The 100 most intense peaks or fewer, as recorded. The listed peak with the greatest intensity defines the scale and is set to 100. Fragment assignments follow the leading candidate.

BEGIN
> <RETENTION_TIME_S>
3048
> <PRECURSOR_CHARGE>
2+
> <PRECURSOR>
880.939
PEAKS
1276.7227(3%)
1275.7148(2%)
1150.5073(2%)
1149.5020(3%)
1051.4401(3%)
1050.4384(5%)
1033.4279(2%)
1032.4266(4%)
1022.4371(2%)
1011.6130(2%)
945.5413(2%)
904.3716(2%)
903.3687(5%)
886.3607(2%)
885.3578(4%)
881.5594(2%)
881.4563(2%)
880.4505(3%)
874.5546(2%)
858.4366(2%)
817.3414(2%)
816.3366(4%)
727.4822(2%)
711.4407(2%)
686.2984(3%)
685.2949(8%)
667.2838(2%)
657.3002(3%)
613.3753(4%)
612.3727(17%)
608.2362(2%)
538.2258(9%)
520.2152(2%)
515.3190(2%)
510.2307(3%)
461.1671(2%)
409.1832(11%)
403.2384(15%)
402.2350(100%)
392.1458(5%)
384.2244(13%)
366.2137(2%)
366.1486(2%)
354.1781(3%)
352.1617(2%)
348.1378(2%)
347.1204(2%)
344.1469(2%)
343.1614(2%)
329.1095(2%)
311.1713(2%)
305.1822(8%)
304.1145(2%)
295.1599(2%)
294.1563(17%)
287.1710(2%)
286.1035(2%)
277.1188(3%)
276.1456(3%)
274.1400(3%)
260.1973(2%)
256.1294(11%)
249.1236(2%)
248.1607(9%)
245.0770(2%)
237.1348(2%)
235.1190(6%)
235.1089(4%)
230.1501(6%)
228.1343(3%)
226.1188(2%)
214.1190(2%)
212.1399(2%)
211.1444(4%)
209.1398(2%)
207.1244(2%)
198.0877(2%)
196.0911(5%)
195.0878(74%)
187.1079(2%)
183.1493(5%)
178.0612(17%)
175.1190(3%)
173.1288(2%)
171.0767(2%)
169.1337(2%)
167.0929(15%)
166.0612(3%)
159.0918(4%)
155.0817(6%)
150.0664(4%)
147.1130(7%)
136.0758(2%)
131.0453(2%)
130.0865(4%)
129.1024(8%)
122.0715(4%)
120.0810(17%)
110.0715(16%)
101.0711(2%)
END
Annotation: 147.1130 y1, 248.1607 y2, 305.1822 y3, 402.2350 y4, 515.3190 y5, 612.3727 y6, 711.4407 y7, 945.5413 y9, 195.0878 b2, 294.1563 b3, 409.1832 b4, 538.2258 b5, 685.2949 b6, 816.3366 b7, 903.3687 b8, 1050.4384 b9, 1149.5020 b10, 129.1024 y1-18, 130.0865 y1-17, 230.1501 y2-18, 287.1710 y3-18, 384.2244 y4-18, 276.1456 b3-18, 520.2152 b5-18, 667.2838 b6-18, 885.3578 b8-18, 1032.4266 b9-18, 167.0929 a2, 510.2307 a5, 657.3002 a6, 1022.4371 a9, 155.0817 internal PG, 183.1493 internal PI-28, 209.1398 internal HV-28, 211.1444 internal PI, 235.1089 internal SF, 237.1348 internal HV, 245.0770 internal DE, 249.1236 internal EF-28, 256.1294 internal PGT, 277.1188 internal EF, 344.1469 internal VDE, 348.1378 internal FMS-18, 352.1617 internal HVD, 366.1486 internal FMS, 392.1458 internal DEF, 110.0715 immonium H, 120.0810 immonium F, 196.0911 b2 M+1, 295.1599 b3 M+1, 403.2384 y4 M+1, 613.3753 y6 M+1, 686.2984 b6 M+1, 817.3414 b7 M+1, 886.3607 b8-18 M+1, 904.3716 b8 M+1, 1033.4279 b9-18 M+1, 1051.4401 b9 M+1, 1150.5073 b10 M+1
Matches: {"GHVDEFMSFVPIPGTK": 0.99}
PTMs: none; Molecular formula: C81H121N19O23S; Theoretical neutral mass: 1759.8603 Da; Cleavages seen: 14 of 15; Precursor neutral mass: 1759.863 Da

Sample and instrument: Sample from Homo sapiens. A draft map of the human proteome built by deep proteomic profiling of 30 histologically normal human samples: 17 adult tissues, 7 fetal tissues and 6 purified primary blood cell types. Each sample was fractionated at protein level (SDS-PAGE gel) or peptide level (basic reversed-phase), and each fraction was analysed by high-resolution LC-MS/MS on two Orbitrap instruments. Experimental condition: clinical group: histologically normal; time: adult; material: monocytes; extract: basic reversed-phase peptide fractionation; method: basic reversed-phase fractionation, LTQ Orbitrap Velos; fraction: 01. Precursors were fragmented using HCD.